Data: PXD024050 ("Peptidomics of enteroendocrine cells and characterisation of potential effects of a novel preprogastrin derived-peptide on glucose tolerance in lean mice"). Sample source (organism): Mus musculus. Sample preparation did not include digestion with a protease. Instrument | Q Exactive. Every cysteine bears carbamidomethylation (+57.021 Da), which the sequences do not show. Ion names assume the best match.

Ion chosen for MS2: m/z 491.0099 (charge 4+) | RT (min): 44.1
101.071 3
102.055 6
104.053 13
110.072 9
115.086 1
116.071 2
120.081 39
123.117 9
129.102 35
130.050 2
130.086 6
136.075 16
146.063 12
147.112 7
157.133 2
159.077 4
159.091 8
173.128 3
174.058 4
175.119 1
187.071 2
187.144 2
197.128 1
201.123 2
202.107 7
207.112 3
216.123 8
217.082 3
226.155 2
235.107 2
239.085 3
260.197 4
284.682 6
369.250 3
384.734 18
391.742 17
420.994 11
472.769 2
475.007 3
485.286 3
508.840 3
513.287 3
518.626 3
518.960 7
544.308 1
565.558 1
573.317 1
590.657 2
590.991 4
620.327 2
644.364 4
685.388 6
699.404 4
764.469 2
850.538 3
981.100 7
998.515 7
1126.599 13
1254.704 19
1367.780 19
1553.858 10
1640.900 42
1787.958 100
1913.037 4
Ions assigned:
imm Q: 101.071
imm E: 102.055
imm M: 104.053
imm F: 120.081
a1: 146.063
imm W: 159.091
b1: 174.058
internal-FS-CO: 207.112
internal-FS: 235.107
y14^3+: 518.626
y10: 998.515
y11: 1126.599
y12: 1254.704
y13: 1367.780
y14: 1553.858
y15: 1640.900
y16: 1787.958
Proposed sequence: (+42.01)-MFSWLKKGGARGQRPEA - high
Elemental formula: C87H137N27O23S
Precursor error: +0.2 ppm
Share of listed intensity explained: 55%
Bond coverage: 7 of 16
Organism: Mus musculus
Precursor neutral mass: 1960.010 Da